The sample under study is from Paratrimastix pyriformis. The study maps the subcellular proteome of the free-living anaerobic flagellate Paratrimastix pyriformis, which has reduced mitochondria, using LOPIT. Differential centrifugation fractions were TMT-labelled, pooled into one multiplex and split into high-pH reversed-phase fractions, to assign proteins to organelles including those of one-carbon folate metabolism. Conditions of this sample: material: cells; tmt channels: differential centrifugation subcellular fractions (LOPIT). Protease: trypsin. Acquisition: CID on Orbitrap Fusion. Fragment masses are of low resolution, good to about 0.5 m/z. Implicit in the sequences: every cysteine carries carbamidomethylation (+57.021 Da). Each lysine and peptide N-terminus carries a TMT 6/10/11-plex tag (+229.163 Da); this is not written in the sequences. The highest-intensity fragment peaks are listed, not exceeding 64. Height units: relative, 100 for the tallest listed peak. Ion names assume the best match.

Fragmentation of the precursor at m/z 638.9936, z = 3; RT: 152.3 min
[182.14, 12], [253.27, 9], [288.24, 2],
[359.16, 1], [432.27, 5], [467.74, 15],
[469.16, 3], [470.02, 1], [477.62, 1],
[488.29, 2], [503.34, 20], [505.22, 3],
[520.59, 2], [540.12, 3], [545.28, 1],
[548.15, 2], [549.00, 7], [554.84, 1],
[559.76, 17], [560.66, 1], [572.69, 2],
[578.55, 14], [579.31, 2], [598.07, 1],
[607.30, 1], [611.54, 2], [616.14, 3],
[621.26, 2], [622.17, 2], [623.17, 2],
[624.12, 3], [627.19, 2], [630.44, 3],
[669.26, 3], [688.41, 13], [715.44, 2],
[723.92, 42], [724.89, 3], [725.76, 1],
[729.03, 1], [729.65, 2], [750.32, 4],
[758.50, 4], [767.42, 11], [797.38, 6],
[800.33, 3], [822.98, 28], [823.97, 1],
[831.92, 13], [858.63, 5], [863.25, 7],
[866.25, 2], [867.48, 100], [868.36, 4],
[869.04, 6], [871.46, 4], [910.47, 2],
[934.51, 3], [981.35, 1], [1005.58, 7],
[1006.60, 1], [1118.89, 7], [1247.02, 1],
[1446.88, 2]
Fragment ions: 182.14 is y1, 253.27 is y2, 467.74 is b7++, 469.16 is y4, 470.02 is y4 13C, 488.29 is b2-NH3, 503.34 is b8++, 505.22 is b2, 540.12 is y5, 559.76 is b9++, 624.12 is b10++, 669.26 is y6, 688.41 is b11++, 723.92 is b12++, 750.32 is b5, 758.50 is b13-H2O++, 767.42 is b13++, 797.38 is y7, 822.98 is b14-H2O++, 831.92 is b14++, 858.63 is b15-H2O++, 867.48 is b15++, 910.47 is y8, 934.51 is b7, 1005.58 is b8, 1006.60 is b8 13C, 1118.89 is b9, 1446.88 is b12
ID: FQSSAIAALQEASEAY, 0.90
Calculated monoisotopic mass: 1913.9574 Da | Error: +0.8 ppm | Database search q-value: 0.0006 | Neutral mass: 1913.959 Da